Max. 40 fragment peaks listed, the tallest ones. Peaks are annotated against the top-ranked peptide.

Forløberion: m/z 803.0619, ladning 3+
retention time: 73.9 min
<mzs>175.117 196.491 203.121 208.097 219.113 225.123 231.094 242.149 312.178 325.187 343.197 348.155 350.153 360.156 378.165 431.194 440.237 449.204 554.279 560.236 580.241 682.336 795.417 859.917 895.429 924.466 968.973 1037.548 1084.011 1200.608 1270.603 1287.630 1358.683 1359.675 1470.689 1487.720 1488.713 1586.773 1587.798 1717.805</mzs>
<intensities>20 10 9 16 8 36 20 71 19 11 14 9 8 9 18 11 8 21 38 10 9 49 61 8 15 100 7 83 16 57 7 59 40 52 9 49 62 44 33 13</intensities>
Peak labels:
175.117: y1 +R
312.178: y2 +H
440.237: y3 +Q
554.279: y4 +N
682.336: y5 +Q
795.417: y6 +L
924.466: y7 +E
1037.548: y8 +L
1200.608: y9 +Y
1287.630: y10 +S
1358.683: y11 +A
1487.720: y12 +E
1586.773: y13 +V
1717.805: y14 +M
242.149: b2 +LQ
343.197: b3 +T
1270.603: y10-NH3
1470.689: y12-NH3
225.123: b2-NH3
325.187: b3-H2O
219.113: internal FA
348.155: internal EFA
350.153: internal FAM
360.156: internal MVE
378.165: internal TEF
431.194: internal AMVE
449.204: internal TEFA
1488.713: y12 M+1
Interpretation: LQTEFAMVEASYLELQNQHR
Est. probability: 99%
Mass error: +0.0 ppm; Explained intensity: 82%; Bonds covered: 16 of 19; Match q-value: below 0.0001; Neutral mass: 2406.164 Da; Residues whose order the peaks leave open: L1-Q2, E4-A6

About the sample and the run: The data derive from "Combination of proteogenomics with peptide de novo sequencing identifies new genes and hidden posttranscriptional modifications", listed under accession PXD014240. Biological source: Sordaria macrospora. Protein digestion was performed with trypsin.